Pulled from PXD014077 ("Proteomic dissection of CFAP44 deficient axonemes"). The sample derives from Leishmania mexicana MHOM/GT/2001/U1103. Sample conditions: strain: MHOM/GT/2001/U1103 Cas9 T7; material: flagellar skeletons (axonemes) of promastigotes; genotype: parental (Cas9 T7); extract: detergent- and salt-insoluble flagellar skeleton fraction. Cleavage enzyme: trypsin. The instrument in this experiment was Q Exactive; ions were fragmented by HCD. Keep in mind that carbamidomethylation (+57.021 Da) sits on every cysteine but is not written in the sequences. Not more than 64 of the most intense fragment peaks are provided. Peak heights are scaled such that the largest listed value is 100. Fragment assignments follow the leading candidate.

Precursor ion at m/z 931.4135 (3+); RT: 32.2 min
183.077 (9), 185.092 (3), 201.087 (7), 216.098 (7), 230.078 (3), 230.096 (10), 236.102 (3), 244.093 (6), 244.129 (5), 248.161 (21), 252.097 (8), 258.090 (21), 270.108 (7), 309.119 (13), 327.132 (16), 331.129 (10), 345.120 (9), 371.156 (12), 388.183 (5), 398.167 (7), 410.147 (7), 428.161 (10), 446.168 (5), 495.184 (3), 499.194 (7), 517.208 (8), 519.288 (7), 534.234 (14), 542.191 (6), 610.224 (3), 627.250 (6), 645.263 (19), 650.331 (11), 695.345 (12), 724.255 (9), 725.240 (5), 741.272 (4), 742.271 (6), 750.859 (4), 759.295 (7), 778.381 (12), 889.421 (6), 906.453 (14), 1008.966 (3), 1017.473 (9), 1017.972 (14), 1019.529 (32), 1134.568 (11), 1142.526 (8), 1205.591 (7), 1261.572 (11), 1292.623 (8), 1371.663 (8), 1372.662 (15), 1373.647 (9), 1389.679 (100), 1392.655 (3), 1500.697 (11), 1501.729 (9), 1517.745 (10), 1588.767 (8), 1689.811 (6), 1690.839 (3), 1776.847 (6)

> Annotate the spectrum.
m/z 248.161: y2 +TK
m/z 519.288: y4 +RD
m/z 650.331: y5 +M
m/z 778.381: y6 +Q
m/z 906.453: y7 +Q
m/z 1019.529: y8 +L
m/z 1134.568: y9 +D
m/z 1205.591: y10 +A
m/z 1292.623: y11 +S
m/z 1389.679: y12 +P
m/z 695.345: y12^2+
m/z 1517.745: y13 +Q
m/z 1588.767: y14 +A
m/z 1689.811: y15 +T
m/z 1776.847: y16 +S
m/z 1017.473: y18^2+ +PC
m/z 201.087: b2 +EA
m/z 759.295: b8
m/z 889.421: y7-17
m/z 1371.663: y12-18
m/z 1372.662: y12-17
m/z 1500.697: y13-17
m/z 750.859: y13-17^2+
m/z 1008.966: y18-17^2+
m/z 183.077: b2-18
m/z 270.108: b3-18
m/z 327.132: b4-18
m/z 398.167: b5-18
m/z 741.272: b8-18
m/z 742.271: b8-17
m/z 185.092: internal-PS
m/z 216.098: internal-ASG
m/z 230.078: internal-DN
m/z 230.096: internal-PC-28
m/z 244.093: internal-GAD
m/z 258.090: internal-PC
m/z 345.120: internal-PCS
m/z 371.156: internal-PSAD
m/z 388.183: internal-STAQ
m/z 446.168: internal-PCST
m/z 517.208: internal-PCSTA
m/z 645.263: internal-PCSTAQ
m/z 1017.972: y18^2+ 13C

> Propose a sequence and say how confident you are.
EASGADNNPCSTAQPSADLQQMRDTK (confidence 0.99)

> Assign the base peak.
The ion observed at m/z 1389.679 is y12. It represents the last 12 residues (PSADLQQMRDTK), charge 1+.

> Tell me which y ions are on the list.
y2, y4, y5, y6, y7, y8, y9, y10, y11, y12, y13, y14, y15, y16 and y18.